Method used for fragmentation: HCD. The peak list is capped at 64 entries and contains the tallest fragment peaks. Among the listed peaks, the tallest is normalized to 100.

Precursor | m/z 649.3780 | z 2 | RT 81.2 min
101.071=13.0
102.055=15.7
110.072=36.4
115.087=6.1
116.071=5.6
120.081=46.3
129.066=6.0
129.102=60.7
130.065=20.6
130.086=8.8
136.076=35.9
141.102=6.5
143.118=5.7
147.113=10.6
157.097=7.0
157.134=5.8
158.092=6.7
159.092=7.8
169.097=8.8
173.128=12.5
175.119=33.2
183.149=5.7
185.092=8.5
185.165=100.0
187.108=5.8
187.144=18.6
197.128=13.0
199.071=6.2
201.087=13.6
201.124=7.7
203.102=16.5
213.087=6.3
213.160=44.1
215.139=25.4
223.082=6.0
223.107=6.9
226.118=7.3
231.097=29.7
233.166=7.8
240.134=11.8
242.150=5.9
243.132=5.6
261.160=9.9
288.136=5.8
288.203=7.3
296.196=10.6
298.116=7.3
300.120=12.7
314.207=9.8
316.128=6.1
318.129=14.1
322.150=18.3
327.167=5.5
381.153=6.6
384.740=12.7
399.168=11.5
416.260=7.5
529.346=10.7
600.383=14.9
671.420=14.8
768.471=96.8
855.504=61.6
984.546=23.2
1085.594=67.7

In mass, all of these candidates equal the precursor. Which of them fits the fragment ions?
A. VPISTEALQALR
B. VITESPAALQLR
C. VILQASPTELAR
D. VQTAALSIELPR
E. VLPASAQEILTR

Option B, VITESPAALQLR. The b and y ions that match come to 5 for A, 13 for B, 3 for C, 1 for D and 3 for E.

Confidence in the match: 99%
Peak annotations:
- 185.165: a2
- 768.471: y7
- 1085.594: y10
- 855.504: y8
- 213.160: b2
- 175.119: y1
- 231.097: TE internal
- 215.139: IT internal
- 984.546: y9
- 187.144: IT-CO internal
- 203.102: TE-CO internal
- 102.055: immonium E
- 600.383: y5
- 671.420: y6
- 318.129: TES internal
- 197.128: IT-H2O internal
- 101.071: immonium Q
- 300.120: TES-H2O internal
- 384.740: y7++
- 240.134: PAA internal
- 529.346: y4
- 296.196: b3-H2O
- 314.207: b3
- 169.097: PA internal
- 185.092: SP internal
- 416.260: y3
- 288.203: y2
- 157.097: SP-CO internal
- 158.092: y1-NH3
- 141.102: PA-CO internal
- 213.087: TE-H2O internal
- 242.150: LQ internal
- 327.167: SPAA internal